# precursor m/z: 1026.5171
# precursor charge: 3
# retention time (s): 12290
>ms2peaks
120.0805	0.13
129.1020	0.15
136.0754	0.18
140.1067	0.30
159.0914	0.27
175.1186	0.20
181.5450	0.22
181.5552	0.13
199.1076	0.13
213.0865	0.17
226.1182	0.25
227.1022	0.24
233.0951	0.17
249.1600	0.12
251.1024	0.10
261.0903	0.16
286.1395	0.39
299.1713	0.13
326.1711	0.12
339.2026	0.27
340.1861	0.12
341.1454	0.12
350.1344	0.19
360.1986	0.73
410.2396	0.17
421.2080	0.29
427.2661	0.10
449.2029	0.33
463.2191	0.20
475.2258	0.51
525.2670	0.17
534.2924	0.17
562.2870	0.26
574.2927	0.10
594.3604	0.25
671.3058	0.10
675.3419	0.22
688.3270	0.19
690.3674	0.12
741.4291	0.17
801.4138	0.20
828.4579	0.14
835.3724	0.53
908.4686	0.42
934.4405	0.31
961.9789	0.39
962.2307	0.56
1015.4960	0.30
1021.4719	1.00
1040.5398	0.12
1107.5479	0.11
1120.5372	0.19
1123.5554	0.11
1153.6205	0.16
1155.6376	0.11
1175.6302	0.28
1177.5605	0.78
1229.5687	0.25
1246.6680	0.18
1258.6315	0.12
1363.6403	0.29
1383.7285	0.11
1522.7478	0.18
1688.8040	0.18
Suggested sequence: VADYIPQLAK[Propionyl]FSPDLWGVSVC[Carbamidomethyl]TVDGQR (fairly confident, 85%)
Modifications: propionylation on K10 and carbamidomethylation on C21 | Molecular formula: C139H213N35O42S | Calculated mass: 3076.5328 Da | Mass error: -1.1 ppm | Share of listed intensity explained: 60% | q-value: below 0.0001 | Organism: Homo sapiens | Neutral mass: 3076.529 Da
Labelled peaks: 175.1186 -> y1; 360.1986 -> y3; 475.2258 -> y4; 574.2927 -> y5; 675.3419 -> y6; 835.3724 -> y7; 934.4405 -> y8; 1021.4719 -> y9; 1120.5372 -> y10; 1177.5605 -> y11; 1363.6403 -> y12; 1688.8040 -> y15; 1258.6315 -> y22^2; 286.1395 -> b3; 449.2029 -> b4; 562.2870 -> b5; 1155.6376 -> b10; 801.4138 -> b14^2; 421.2080 -> a4; 534.2924 -> a5; 213.0865 -> internal PD; 226.1182 -> internal PQ; 326.1711 -> internal PDL; 339.2026 -> internal IPQ; 350.1344 -> internal ADY; 410.2396 -> internal PQLA; 463.2191 -> internal ADYI; 594.3604 -> internal PQLAK[Propionyl]; 741.4291 -> internal PQLAK[Propionyl]F; 120.0805 -> Imm-F; 136.0754 -> Imm-Y; 159.0914 -> Imm-W

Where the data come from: The study covers Escherichia coli and Homo sapiens. Recorded for this sample: strain: A549; material: cells; treatment: no fixation; dose: 1 mM labeling reagent; time: 30 min labeling; medium: Ham's F-12K with 10% FBS. The sample was digested using trypsin. Mass spectrometer: Orbitrap Eclipse. Fragmentation method: HCD.